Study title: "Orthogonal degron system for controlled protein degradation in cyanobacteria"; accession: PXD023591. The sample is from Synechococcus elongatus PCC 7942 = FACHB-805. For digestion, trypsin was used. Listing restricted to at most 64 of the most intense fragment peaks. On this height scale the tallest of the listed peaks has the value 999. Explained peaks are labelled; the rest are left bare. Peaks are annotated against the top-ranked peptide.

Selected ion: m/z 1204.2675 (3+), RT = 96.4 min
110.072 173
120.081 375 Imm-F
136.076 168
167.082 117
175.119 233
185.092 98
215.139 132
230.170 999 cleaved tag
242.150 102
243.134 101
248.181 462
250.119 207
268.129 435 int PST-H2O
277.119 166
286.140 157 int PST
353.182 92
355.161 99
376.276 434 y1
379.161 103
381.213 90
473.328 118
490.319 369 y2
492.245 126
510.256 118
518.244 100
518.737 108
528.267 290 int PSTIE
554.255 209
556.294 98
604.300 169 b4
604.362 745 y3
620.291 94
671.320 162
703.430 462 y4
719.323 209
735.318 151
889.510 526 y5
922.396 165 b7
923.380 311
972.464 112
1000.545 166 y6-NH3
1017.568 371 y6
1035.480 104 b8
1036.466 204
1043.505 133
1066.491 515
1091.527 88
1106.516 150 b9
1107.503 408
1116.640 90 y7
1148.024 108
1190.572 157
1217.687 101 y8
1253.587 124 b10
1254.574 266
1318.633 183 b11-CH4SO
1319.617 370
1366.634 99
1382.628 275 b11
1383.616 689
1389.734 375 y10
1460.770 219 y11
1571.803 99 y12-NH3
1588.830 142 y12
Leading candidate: [TMT6plex]-MGADNGM[Oxidation]LAFEPSTIEIQAGDTVQWVNNK[TMT6plex] (moderate); or [TMT6plex]-M[Oxidation]GADNGMLAFEPSTIEIQAGDTVQWVNNK[TMT6plex] (very low)
The peaks do not settle the modification site.